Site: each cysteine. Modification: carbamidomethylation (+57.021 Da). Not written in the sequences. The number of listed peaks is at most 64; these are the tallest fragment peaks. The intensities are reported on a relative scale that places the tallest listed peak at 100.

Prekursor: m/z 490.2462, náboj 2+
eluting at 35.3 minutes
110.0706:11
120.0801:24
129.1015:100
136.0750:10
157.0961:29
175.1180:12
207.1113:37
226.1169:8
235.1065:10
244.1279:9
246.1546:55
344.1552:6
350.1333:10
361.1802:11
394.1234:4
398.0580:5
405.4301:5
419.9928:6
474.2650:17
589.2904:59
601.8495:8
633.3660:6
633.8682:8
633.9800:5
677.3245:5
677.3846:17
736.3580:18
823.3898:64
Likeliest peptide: GVSFDIDAR (confidence 0.99)
Calculated mass: 978.4771 Da
Precursor mass error: +0.8 ppm
Explained intensity: 84%
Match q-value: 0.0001
Taxon: Mycolicibacterium smegmatis
Measured neutral mass: 978.478 Da
Matched peaks: 120.0801 (imm. F) | 129.1015 (a2+) | 157.0961 (b2+) | 175.1180 (y1+) | 207.1113 (internal-SF-CO) | 226.1169 (b3-H2O+) | 235.1065 (internal-SF) | 244.1279 (b3+) | 246.1546 (y2+) | 344.1552 (y3-NH3+) | 350.1333 (internal-SFD) | 361.1802 (y3+) | 474.2650 (y4+) | 589.2904 (y5+) | 736.3580 (y6+) | 823.3898 (y7+)

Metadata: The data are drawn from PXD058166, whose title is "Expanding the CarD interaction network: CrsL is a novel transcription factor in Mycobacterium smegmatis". The sample was taken from Mycolicibacterium smegmatis. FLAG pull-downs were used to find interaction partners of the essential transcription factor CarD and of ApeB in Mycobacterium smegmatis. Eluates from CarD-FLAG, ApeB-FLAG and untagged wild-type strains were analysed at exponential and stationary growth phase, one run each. Conditions of this sample: material: cells; genotype: ApeB-FLAG; treatment: anhydrotetracycline induction; dose: 10 ng/mL anhydrotetracycline; time: stationary phase (24 h); medium: Middlebrook 7H9 with 0.2% glycerol and 0.05% Tween 80; extract: anti-FLAG immunoprecipitation eluate. The proteins had been digested by trypsin. How were the spectra acquired? On Orbitrap Fusion Lumos, using HCD.